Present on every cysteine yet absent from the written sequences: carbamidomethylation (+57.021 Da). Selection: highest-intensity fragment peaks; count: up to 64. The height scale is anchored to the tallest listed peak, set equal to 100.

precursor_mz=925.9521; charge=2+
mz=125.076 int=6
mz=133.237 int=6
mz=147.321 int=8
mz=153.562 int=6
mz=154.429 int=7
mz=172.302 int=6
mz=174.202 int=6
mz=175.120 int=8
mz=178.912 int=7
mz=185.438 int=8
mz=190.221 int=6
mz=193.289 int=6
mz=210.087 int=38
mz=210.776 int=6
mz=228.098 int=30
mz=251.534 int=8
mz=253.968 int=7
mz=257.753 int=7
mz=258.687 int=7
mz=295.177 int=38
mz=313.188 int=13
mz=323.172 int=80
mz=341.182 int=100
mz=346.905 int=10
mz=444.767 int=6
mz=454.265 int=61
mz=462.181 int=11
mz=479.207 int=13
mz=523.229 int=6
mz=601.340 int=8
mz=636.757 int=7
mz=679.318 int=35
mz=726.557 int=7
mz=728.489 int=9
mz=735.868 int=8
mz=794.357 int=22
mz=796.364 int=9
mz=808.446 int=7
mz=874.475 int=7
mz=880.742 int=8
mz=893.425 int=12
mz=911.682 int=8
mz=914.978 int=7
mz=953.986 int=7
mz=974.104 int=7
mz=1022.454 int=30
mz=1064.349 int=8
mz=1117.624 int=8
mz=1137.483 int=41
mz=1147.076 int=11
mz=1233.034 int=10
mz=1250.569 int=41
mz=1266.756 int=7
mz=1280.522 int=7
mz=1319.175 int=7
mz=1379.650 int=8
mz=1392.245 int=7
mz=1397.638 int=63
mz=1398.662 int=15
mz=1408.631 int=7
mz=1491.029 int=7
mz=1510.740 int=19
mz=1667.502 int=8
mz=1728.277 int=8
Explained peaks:
175.120 → y(1)
210.087 → b(2)-18
228.098 → b(2)
313.188 → a(3)
323.172 → b(3)-18
341.182 → b(3)
454.265 → b(4)
462.181 → y(4)-17
479.207 → y(4)
601.340 → b(5)
679.318 → y(6)
794.357 → y(7)
893.425 → y(8)
1022.454 → y(9)
1137.483 → y(10)
1250.569 → y(11)
1379.650 → y(12)-18
1397.638 → y(12)
1510.740 → y(13)
Assignment: (+43.01)-PSIIFIDEVDSLCGSR
ID confidence: near certain, 99%
Calculated mass: 1849.8880 Da; Explained intensity: 63%; Taxon: Homo sapiens; Measured neutral mass: 1849.890 Da; Residues the ladder does not order: P1-S2, S11-L12, C13-S15

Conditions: The origin of the sample is Homo sapiens. Sample details: clinical group: histologically normal; time: adult; material: monocytes; extract: basic reversed-phase peptide fractionation; method: basic reversed-phase fractionation, LTQ Orbitrap Elite; fraction: 26. Proteins were cut into peptides with trypsin. Fragmentation technique: HCD.